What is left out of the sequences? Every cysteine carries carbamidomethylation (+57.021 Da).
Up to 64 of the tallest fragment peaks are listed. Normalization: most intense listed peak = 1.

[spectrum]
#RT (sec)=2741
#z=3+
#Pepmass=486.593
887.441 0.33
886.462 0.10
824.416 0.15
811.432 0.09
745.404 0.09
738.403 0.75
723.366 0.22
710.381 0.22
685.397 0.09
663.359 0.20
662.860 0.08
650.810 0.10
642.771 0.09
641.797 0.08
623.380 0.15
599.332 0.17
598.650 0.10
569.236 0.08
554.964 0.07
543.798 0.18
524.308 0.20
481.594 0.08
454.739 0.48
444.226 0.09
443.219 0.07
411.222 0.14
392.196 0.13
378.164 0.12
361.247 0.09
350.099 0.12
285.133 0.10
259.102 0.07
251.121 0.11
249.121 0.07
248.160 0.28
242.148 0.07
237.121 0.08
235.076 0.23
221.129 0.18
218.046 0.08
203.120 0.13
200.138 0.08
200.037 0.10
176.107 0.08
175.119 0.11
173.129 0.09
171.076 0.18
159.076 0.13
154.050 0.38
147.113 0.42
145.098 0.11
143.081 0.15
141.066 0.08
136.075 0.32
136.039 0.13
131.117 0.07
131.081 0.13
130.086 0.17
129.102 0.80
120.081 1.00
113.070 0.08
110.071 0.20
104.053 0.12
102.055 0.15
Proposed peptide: SGNLSLSNPDKGIR [very likely, 90%]
Mods: none
Elemental formula: C60H104N20O22
Monoisotopic mass: 1456.7634 Da
Share of listed intensity explained: 5%
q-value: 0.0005
Taxon: Bacteroides intestinalis
Measured neutral mass: 1456.757 Da
Assignments: 175.12 is y1; 259.10 is b3; 543.80 is y10++; 685.40 is y6; 886.46 is y8

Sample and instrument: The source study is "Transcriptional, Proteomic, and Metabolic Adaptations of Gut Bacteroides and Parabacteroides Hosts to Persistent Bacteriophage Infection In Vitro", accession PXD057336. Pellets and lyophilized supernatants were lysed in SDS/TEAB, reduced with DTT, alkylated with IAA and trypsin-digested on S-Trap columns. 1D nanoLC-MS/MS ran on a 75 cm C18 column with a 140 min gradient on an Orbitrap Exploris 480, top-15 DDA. Protein cleavage by trypsin. Mass spectrometer: Orbitrap Exploris 480. Fragmentation method: HCD.